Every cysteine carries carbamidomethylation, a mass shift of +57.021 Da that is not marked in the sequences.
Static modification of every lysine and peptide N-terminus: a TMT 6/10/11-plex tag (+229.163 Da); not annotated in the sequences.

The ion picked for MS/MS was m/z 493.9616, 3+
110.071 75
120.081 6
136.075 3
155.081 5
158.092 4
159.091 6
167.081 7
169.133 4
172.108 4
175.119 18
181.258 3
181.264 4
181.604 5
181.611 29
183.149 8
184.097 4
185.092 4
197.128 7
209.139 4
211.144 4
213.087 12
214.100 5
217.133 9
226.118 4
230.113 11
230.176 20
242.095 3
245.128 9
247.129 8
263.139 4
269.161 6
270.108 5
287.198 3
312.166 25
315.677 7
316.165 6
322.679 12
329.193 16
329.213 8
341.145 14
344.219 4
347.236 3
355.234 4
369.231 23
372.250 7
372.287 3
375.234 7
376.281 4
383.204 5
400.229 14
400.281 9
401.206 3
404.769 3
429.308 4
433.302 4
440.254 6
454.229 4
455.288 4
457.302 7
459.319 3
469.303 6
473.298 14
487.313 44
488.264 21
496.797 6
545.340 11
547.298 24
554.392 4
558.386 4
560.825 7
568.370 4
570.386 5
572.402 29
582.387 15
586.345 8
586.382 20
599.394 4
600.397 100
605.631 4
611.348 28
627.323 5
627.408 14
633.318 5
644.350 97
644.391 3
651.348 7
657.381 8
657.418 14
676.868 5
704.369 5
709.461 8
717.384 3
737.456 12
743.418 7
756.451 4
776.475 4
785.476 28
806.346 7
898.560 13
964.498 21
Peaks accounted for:
- y1, 175.119
- y3, 329.193
- y4, 400.229
- y5, 547.298
- y6, 644.350
- y6++, 322.679
- y7, 743.418
- b4, 600.397
- b5, 737.456
- b5++, 369.231
- y1-NH3, 158.092
- y3-NH3, 312.166
- y4-NH3, 383.204
- y6-NH3, 627.323
- b4-H2O, 582.387
- internal PG, 155.081
- internal VP-CO, 169.133
- internal VP, 197.128
- internal PF-CO, 217.133
- internal APG, 226.118
- internal PF, 245.128
- internal PFA, 316.165
- imm. H, 110.071
- imm. F, 120.081
Proposed peptide: GLSIHVPFAPGR
Reliability: 99%
Other possibilities: none
Elemental formula: C66[13C]4H111N18[15N]O16
Precursor error: +4.7 ppm
Share of listed intensity explained: 44%
Protein's organism: Escherichia coli
Observed mass: 1478.863 Da
Peptide ends: one end was not made by the enzyme
Order not fixed by the main ion series: G1-I4, P10-G11

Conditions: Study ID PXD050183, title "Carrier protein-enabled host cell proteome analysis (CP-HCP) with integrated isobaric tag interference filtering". organism=Escherichia coli. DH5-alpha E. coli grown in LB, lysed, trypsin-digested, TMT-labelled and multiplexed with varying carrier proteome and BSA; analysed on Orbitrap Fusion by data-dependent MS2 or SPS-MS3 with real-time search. The sample: strain: DH5-alpha; material: cell lysate digest; medium: LB broth. The protein sample was treated with trypsin for digestion. The spectra come from Orbitrap Fusion, and fragmentation was by HCD.